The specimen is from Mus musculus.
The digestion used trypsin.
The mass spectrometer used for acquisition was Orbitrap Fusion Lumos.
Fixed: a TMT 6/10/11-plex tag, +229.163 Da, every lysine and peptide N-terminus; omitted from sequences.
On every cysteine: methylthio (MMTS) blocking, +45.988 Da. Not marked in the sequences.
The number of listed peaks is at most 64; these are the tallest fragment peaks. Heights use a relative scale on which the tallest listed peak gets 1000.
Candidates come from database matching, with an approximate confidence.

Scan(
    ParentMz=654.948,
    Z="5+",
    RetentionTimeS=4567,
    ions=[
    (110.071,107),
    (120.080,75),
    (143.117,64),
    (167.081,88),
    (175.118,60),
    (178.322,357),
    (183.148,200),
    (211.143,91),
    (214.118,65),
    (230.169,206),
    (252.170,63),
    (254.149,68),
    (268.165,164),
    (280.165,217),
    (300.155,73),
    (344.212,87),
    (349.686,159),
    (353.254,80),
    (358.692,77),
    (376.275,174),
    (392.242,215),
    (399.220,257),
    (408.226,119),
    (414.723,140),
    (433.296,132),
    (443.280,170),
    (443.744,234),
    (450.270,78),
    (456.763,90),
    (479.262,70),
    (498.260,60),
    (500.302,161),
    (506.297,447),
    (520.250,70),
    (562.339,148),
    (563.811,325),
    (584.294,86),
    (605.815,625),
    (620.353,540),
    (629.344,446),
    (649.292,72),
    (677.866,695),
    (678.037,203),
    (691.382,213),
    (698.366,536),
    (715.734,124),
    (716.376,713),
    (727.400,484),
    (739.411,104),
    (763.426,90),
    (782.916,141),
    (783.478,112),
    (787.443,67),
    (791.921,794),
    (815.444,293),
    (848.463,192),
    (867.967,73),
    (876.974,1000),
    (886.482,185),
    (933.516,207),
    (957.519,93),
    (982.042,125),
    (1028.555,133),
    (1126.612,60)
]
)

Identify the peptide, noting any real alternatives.
NVGESVAAALS(ph)PLGIEVDIDVEHGGKR 0.99

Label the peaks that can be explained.
imm H (110.071), y_1 (175.118), internal PL-CO (183.148), internal PL (211.143), internal AAA (214.118), tag ion (230.169), internal PLG (268.165), internal GIE (300.155), b_1 (344.212), y_5++ (392.242), internal GIEV (399.220), b_2 (443.280), y_6++ (456.763), b_3 (500.302), y_7++ (506.297), y_8++ (563.811), y_9++ (620.353), b_4 (629.344), y_10++ (677.866), b_5-H2O (698.366), b_5 (716.376), y_11++ (727.400), y_12-H2O++ (782.916), y_5 (783.478), y_12++ (791.921), b_6 (815.444), y_13++ (848.463), y_14-H2O++ (867.967), y_14++ (876.974), b_7 (886.482), y_15++ (933.516), b_8 (957.519), y_16++ (982.042), b_9 (1028.555), y_8 (1126.612)

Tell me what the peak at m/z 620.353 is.
m/z 620.353 corresponds to y_9++, i.e. the last 9 residues (IDVEHGGKR), charge 2+.

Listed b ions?
b1, b2, b3, b4, b5, b6, b7, b8 and b9.

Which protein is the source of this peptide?
Sequestosome-1 (Sqstm1, Q64337), residues 239 to 265.

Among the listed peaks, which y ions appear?
y1, y5, y6, y7, y8, y9, y10, y11, y12, y13, y14, y15 and y16.